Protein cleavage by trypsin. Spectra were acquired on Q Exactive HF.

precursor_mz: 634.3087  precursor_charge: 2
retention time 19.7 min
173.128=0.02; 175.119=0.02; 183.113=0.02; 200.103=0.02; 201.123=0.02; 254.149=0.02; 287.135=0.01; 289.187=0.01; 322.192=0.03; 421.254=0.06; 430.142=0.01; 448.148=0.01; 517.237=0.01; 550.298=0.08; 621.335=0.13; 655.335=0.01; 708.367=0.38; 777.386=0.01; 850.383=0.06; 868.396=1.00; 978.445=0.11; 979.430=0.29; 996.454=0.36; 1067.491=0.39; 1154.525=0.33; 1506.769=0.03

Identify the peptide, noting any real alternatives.
LSAQC(cam)SAEVFR [secure, 99%]

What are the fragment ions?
{"y7": 868.40, "y9": 1067.49, "y6": 708.37, "y8": 996.45, "y10": 1154.53, "y8-NH3": 979.43, "y5": 621.34, "y8-H2O": 978.45, "y4": 550.30, "y3": 421.25, "y7-H2O": 850.38, "b2-H2O": 183.11, "y1": 175.12, "b2": 201.12, "b3-H2O": 254.15, "int. AQ": 200.10, "a2": 173.13, "int. C(cam)SAE": 448.15, "int. SAQ": 287.14}

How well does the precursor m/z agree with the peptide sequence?
The mass error is +0.1 ppm, as the calculated m/z is 634.3086.